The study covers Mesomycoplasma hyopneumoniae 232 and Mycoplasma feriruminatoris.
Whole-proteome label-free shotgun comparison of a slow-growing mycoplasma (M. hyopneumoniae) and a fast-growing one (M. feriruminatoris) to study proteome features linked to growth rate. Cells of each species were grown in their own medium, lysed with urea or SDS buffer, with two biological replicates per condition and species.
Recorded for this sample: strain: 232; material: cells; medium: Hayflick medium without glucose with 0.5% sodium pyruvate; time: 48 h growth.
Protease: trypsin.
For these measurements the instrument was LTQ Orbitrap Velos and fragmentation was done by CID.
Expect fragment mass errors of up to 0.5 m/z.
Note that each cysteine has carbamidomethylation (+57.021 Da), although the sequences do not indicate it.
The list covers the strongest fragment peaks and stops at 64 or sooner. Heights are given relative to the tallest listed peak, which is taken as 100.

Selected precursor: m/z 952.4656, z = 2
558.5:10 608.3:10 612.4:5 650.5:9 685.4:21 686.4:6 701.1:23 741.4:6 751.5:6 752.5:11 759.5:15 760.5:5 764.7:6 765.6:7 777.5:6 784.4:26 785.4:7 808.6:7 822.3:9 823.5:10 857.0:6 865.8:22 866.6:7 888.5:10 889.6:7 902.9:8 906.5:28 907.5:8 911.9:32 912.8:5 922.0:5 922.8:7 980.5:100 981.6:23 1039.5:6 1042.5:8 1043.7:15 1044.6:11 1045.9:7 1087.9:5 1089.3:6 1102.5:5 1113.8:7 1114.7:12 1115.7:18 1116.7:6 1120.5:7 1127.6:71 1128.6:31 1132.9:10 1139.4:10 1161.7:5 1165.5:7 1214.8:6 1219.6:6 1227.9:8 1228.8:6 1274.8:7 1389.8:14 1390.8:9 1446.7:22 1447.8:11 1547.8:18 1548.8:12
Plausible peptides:
- AATITGN(+0.98)FFPVVCGSSFK - strong
Mods: deamidation on N7; Share of listed intensity explained: 55%; Bond coverage: 8 of 17; Organism: Mesomycoplasma hyopneumoniae; Residues the ladder does not order: A1-I4, P10-V11, C13-K18
Fragment ions:
m/z 612.4: b7-H2O
m/z 685.4: y6
m/z 686.4: y6 M+1
m/z 759.5: b8-H2O
m/z 777.5: b8
m/z 784.4: y7
m/z 785.4: y7 M+1
m/z 906.5: b9-H2O
m/z 907.5: b9-H2O M+1
m/z 980.5: y9
m/z 981.6: y9 M+1
m/z 1102.5: b11-H2O
m/z 1120.5: b11
m/z 1127.6: y10
m/z 1128.6: y10 M+1
m/z 1219.6: b12
m/z 1274.8: y11
m/z 1389.8: y12
m/z 1390.8: y12 M+1
m/z 1446.7: y13
m/z 1447.8: y13 M+1
m/z 1547.8: y14
m/z 1548.8: y14 M+1